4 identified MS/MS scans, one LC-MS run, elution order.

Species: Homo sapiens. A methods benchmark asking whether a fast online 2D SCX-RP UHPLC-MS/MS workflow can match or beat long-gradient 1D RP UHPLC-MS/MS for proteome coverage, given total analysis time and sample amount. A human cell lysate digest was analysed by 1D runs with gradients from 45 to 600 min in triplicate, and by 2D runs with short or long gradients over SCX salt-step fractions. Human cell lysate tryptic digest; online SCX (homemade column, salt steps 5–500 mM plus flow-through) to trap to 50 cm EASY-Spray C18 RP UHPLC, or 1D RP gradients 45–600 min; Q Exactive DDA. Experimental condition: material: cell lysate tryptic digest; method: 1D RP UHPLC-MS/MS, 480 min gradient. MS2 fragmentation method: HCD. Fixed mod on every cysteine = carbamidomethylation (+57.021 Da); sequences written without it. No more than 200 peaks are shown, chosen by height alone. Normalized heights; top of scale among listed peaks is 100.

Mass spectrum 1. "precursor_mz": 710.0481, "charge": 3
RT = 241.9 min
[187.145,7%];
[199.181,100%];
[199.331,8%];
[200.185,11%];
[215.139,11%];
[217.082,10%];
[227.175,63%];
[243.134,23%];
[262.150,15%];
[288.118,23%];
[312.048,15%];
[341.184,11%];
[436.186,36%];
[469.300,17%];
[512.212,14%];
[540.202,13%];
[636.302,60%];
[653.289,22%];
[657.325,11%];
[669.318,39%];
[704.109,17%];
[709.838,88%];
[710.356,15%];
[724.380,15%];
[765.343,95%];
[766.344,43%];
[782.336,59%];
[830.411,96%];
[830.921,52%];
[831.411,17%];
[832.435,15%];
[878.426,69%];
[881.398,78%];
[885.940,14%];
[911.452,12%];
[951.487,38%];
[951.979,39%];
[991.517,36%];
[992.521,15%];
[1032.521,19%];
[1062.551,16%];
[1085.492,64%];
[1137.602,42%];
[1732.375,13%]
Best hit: LILEPDKQEALIESLCEK (almost certain, 99%)
Monoisotopic mass: 2127.1133 Da; Mass error: +4.3 ppm; Protein match: Eukaryotic translation initiation factor 3 subunit M (EIF3M, Q7L2H7); Protein's organism: Homo sapiens; Neutral mass: 2127.122 Da
Assigned peaks:
436.186: y3
636.302: y5
765.343: y6
878.426: y7
991.517: y8
1062.551: y9
724.380: y12++
830.411: y14++
951.487: y16++
227.175: b2
469.300: b4
1137.602: b10
885.940: y15-H2O++
199.181: a2
215.139: int LE-CO
217.082: int ES
243.134: int LE
341.184: int PDK
669.318: int PDKQEA
200.185: a2 13C
766.344: y6 13C
992.521: y8 13C

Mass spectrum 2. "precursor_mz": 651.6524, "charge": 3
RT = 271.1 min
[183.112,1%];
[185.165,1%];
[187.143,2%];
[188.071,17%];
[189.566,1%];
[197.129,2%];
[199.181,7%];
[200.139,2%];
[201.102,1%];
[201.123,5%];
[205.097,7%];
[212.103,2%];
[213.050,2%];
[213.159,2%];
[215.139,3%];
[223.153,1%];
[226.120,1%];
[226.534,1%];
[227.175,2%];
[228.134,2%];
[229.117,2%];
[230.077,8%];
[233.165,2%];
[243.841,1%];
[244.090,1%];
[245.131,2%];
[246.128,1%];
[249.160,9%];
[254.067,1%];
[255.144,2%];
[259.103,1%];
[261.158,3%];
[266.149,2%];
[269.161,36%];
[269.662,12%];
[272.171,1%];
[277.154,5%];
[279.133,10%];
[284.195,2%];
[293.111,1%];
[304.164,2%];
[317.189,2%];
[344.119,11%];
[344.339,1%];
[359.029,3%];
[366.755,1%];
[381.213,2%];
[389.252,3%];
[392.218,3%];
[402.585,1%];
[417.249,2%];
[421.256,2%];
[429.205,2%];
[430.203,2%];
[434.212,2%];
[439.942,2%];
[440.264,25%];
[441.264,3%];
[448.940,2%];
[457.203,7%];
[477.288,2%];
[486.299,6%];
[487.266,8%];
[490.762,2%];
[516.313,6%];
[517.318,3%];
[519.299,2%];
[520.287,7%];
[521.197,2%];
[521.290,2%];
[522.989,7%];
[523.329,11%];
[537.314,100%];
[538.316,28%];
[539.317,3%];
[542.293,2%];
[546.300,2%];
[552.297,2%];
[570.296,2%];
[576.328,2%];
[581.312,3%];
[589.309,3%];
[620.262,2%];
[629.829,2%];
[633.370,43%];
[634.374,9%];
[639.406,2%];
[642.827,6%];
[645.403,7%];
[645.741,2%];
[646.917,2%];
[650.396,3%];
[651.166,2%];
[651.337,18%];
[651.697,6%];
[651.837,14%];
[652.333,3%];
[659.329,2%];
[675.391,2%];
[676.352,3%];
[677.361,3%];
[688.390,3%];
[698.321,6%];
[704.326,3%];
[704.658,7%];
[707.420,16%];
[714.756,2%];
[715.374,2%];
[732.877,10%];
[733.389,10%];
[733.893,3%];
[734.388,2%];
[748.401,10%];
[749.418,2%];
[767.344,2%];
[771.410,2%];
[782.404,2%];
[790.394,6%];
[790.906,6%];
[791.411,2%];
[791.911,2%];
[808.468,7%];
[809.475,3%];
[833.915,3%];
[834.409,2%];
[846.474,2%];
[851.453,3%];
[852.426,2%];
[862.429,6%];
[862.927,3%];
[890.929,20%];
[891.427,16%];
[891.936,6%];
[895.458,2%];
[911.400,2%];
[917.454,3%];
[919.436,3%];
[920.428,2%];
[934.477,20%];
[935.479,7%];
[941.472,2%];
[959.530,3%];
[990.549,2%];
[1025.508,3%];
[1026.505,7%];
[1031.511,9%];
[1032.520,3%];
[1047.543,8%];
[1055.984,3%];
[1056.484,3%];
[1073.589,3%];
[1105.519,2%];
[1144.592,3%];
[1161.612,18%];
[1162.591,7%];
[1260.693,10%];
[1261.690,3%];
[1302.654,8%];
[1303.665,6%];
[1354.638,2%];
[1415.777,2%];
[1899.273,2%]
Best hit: ATGGSDGFVNIWDPFNKK (almost certain, 99%)
Monoisotopic mass: 1951.9428 Da; Mass error: -3.8 ppm; Protein match: Mitotic checkpoint protein BUB3 (BUB3, O43684); Protein's organism: Homo sapiens; Neutral mass: 1951.935 Da
Assigned peaks:
389.252: y3
633.370: y5
317.189: y5++
748.401: y6
934.477: y7
1047.543: y8
1161.612: y9
581.312: y9++
1260.693: y10
732.877: y12++
790.394: y13++
833.915: y14++
862.429: y15++
890.929: y16++
941.472: y17++
519.299: y4-NH3
917.454: y7-NH3
1144.592: y9-NH3
212.103: b3-H2O
304.164: int GFV
487.266: int PFNK
634.374: y5 13C
862.927: y15++ 13C
891.427: y16++ 13C
891.936: y16++ 13C2
935.479: y7 13C
1261.690: y10 13C

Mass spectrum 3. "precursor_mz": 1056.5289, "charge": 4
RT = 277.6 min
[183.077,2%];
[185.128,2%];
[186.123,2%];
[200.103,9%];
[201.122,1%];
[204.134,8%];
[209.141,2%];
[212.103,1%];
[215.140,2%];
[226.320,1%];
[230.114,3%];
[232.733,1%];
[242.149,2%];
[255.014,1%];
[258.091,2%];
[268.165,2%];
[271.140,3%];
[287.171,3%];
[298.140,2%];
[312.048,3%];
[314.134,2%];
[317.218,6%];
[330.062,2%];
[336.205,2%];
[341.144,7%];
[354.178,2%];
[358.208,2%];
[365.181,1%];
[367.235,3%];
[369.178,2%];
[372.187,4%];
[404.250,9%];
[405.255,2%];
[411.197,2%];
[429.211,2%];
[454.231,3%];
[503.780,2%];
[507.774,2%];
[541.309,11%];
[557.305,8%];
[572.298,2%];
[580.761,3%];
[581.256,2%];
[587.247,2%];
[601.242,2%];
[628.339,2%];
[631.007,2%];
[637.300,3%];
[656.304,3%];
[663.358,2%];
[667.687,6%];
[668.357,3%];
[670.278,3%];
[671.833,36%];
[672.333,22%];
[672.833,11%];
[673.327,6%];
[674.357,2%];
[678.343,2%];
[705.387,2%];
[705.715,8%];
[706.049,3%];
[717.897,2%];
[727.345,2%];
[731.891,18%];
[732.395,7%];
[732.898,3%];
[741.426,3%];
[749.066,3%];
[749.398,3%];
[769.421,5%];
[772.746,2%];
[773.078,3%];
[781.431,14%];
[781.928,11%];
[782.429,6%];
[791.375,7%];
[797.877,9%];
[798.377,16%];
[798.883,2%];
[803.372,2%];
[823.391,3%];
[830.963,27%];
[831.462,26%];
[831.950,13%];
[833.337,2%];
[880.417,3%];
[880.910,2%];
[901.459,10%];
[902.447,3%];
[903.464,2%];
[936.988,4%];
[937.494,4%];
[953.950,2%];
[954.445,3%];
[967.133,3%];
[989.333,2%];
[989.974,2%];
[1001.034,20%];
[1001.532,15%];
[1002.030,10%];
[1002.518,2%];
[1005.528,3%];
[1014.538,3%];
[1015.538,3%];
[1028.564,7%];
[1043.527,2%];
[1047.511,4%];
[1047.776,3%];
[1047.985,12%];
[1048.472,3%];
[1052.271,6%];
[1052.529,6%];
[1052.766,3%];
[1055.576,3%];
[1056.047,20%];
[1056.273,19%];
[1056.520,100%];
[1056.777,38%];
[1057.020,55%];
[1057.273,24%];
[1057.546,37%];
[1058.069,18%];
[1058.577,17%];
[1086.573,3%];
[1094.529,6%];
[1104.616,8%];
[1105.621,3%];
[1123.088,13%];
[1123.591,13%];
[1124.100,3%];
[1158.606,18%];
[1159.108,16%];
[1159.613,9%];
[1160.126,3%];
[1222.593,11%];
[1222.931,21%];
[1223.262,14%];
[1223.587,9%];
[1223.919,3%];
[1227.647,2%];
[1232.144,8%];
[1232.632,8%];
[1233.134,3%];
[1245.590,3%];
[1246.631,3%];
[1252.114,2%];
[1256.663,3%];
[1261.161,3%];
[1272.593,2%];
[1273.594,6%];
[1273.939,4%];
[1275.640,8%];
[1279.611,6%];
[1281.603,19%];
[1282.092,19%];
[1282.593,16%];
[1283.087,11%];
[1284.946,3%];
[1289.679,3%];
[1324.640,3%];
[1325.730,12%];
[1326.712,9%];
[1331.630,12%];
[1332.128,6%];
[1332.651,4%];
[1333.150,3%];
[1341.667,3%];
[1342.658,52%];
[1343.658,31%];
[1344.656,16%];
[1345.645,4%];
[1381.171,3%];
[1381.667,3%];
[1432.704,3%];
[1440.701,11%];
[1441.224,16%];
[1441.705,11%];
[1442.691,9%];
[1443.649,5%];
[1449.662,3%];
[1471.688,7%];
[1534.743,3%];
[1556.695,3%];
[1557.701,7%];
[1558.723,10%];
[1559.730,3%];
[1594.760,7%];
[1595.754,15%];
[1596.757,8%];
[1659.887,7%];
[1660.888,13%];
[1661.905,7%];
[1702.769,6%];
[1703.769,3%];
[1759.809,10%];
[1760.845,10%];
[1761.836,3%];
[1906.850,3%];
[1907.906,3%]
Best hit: AQATGKPPQYIAVHVVPDQLMAFGGSSEPCALCSLHSIGK with an M+1 precursor (highly likely, 90%)
Monoisotopic mass: 4221.0809 Da; Protein match: Macrophage migration inhibitory factor (MIF, P14174); Protein's organism: Homo sapiens; Neutral mass: 4222.086 Da (M+1 peak)
Assigned peaks:
204.134: y2
317.218: y3
404.250: y4
541.309: y5
741.426: y7
901.459: y8
1014.538: y9
507.774: y9++
1245.590: y11
1342.658: y12
671.833: y12++
1471.688: y13
1558.723: y14
823.391: y15++
1702.769: y16
1759.809: y17
880.417: y17++
1906.850: y18
953.950: y18++
1281.603: y24++
1222.593: y34+++
1341.667: y38+++
200.103: b2
271.140: b3
372.187: b4
429.211: b5
557.305: b6
1325.730: b13
663.358: b13++
731.891: b14++
781.431: b15++
1660.888: b16
830.963: b16++
936.988: b18++
1001.034: b19++
667.687: b19+++
705.387: b20+++
1123.088: b21++
749.066: b21+++
1158.606: b22++
772.746: b22+++
1232.144: b23++
1440.701: b28++
1273.594: b36+++
186.123: y2-H2O
1324.640: y12-H2O
727.345: y13-H2O++
1272.593: y24-H2O++
183.077: b2-NH3
354.178: b4-H2O
411.197: b5-H2O
1595.754: b31-H2O++
1056.273: precursor++++
185.128: int IA
201.122: int SL
212.103: int ATG-H2O
230.114: int ATG
242.149: int QL
258.091: int PC
287.171: int TGK
314.134: int SEP
336.205: int VHV
341.144: int PDQ
358.208: int ATGK
454.231: int PDQL
656.304: int PDQLMA
405.255: y4 13C
672.333: y12++ 13C
672.833: y12++ 13C2
705.715: b20+++ 13C
706.049: b20+++ 13C2
732.395: b14++ 13C
732.898: b14++ 13C2
749.398: b21+++ 13C
773.078: b22+++ 13C
781.928: b15++ 13C
782.429: b15++ 13C2
831.462: b16++ 13C
937.494: b18++ 13C
954.445: y18++ 13C
1001.532: b19++ 13C
1002.030: b19++ 13C2
1015.538: y9 13C
1056.520: precursor++++ 13C
1056.777: precursor++++ 13C2
1057.020: precursor++++ 13C3
1123.591: b21++ 13C
1124.100: b21++ 13C2
1159.108: b22++ 13C
1159.613: b22++ 13C2
1222.931: y34+++ 13C
1223.262: y34+++ 13C2
1223.587: y34+++ 13C3
1273.939: b36+++ 13C
1343.658: y12 13C
1344.656: y12 13C2
1559.730: y14 13C
1661.905: b16 13C
1703.769: y16 13C

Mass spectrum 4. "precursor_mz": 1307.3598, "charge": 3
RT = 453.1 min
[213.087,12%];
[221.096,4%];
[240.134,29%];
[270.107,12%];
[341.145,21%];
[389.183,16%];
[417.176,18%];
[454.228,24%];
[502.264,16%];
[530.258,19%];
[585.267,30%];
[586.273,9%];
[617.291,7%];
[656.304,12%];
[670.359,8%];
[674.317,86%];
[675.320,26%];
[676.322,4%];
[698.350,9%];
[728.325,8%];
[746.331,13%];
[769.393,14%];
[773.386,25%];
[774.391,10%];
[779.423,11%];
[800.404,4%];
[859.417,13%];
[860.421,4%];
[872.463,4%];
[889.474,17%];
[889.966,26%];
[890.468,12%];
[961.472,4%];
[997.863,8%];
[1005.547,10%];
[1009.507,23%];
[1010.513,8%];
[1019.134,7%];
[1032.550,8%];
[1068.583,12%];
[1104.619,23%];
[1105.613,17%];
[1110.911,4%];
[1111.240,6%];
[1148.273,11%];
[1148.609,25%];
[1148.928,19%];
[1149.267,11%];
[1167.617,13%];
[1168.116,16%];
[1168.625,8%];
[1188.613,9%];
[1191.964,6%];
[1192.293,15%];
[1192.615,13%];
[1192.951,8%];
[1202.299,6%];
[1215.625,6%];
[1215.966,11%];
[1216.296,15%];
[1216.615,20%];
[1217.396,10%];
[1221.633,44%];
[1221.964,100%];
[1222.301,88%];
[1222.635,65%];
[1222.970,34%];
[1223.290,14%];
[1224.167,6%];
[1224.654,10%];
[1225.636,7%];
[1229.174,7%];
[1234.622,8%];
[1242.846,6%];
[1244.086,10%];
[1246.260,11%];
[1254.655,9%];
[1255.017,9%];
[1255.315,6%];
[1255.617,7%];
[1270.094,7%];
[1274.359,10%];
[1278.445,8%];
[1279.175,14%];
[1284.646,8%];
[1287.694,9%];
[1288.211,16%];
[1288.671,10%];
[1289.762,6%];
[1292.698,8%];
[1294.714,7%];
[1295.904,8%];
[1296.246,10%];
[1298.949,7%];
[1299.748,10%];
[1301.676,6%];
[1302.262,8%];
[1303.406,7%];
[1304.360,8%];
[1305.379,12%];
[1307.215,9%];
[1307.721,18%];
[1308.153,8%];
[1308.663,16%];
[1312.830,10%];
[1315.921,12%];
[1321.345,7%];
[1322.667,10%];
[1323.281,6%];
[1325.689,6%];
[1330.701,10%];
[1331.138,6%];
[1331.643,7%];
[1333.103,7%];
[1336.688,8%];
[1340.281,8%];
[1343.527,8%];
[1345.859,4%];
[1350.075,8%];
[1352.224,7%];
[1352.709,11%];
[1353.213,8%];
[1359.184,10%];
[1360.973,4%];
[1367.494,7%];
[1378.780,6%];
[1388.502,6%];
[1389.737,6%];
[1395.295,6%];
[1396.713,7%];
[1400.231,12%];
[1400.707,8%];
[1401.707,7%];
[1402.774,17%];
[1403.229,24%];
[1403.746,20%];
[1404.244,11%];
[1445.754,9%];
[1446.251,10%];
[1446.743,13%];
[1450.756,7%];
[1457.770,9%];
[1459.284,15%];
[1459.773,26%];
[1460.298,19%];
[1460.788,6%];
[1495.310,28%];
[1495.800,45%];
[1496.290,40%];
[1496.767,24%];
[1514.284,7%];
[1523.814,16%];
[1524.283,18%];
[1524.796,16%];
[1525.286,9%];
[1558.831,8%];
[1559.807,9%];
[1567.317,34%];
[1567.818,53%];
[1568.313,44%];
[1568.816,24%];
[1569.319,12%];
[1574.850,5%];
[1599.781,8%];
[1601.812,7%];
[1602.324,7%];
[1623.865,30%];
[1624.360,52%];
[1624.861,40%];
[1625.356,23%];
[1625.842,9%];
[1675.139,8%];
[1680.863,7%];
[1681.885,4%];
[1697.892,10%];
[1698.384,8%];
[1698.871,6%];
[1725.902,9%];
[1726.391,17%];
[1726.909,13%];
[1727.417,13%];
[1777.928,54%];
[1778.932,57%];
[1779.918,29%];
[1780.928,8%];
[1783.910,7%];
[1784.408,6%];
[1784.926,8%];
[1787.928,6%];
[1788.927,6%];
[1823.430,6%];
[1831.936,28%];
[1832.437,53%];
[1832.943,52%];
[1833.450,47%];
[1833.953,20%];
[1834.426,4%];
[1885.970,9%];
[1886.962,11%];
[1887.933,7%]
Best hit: ASVPDGFLSELTQQLAQATGKPPQYIAVHVVPDQLMA (highly likely, 90%)
Monoisotopic mass: 3919.0190 Da; Mass error: +9.8 ppm; Protein match: Macrophage migration inhibitory factor (MIF, P14174); Protein's organism: Homo sapiens; Neutral mass: 3919.058 Da
Assigned peaks:
221.096: y2
773.386: y7
872.463: y8
1009.507: y9
1292.698: y12
1680.863: y15
1777.928: y16
889.474: y16++
1032.550: y19++
1167.617: y22++
1224.167: y23++
1288.211: y24++
1352.224: y25++
1459.284: y27++
1523.814: y28++
1567.317: y29++
1725.902: y32++
1831.936: y34++
1221.633: y34+++
1254.655: y35+++
674.317: b7
1623.865: b31++
1215.625: y23-NH3++
1279.175: y24-H2O++
1450.756: y27-NH3++
1558.831: y29-NH3++
1823.430: y34-NH3++
240.134: b3-H2O
656.304: b7-H2O
769.393: b8-H2O
1301.676: precursor-NH3+++
270.107: int PDG
341.145: int PDQ
389.183: int PQY
417.176: int PDGF
454.228: int PDQL
502.264: int PQYI
530.258: int PDGFL
585.267: int PDQLM
617.291: int PDGFLS
670.359: int PPQYIA
586.273: int PDQLM 13C
675.320: b7 13C
676.322: b7 13C2
774.391: y7 13C
1010.513: y9 13C
1168.116: y22++ 13C
1168.625: y22++ 13C2
1221.964: y34+++ 13C
1222.301: y34+++ 13C2
1222.635: y34+++ 13C3
1459.773: y27++ 13C
1567.818: y29++ 13C
1568.313: y29++ 13C2
1568.816: y29++ 13C3
1624.360: b31++ 13C
1624.861: b31++ 13C2
1625.356: b31++ 13C3
1726.391: y32++ 13C
1778.932: y16 13C
1832.437: y34++ 13C
1832.943: y34++ 13C2
1833.450: y34++ 13C3